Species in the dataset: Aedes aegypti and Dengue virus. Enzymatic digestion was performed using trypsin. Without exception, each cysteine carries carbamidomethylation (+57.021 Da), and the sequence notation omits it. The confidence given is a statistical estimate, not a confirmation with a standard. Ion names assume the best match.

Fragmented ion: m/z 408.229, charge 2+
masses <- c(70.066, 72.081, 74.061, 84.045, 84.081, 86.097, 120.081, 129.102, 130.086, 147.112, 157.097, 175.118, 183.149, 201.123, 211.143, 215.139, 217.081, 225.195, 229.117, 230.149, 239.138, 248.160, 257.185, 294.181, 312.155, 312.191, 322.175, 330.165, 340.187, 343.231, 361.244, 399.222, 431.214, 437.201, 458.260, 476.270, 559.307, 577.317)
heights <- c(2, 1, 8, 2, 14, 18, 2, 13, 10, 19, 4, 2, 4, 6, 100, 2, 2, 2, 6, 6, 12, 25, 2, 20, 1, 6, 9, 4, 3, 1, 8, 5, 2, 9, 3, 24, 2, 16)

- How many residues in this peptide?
  7 residues.

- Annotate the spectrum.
  70.066: P immonium, 74.061: T immonium, 84.045: E-H2O immonium, 84.081: K-NH3 immonium, 86.097: L/I immonium, 129.102: y(1)-H2O, 130.086: y(1)-NH3, 147.112: y(1), 183.149: a(2), 201.123: int DI-CO, 211.143: b(2), 215.139: int IT, 229.117: int DI, 230.149: y(2)-H2O, 248.160: y(2), 312.155: int DIT-H2O, 312.191: a(3), 322.175: b(3)-H2O, 330.165: int DIT, 340.187: b(3), 343.231: y(3)-H2O, 361.244: y(3), 399.222: p-H2O++, 437.201: b(4)-H2O, 458.260: y(4)-H2O, 476.270: y(4)

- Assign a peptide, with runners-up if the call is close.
  IPEDITK (0.95)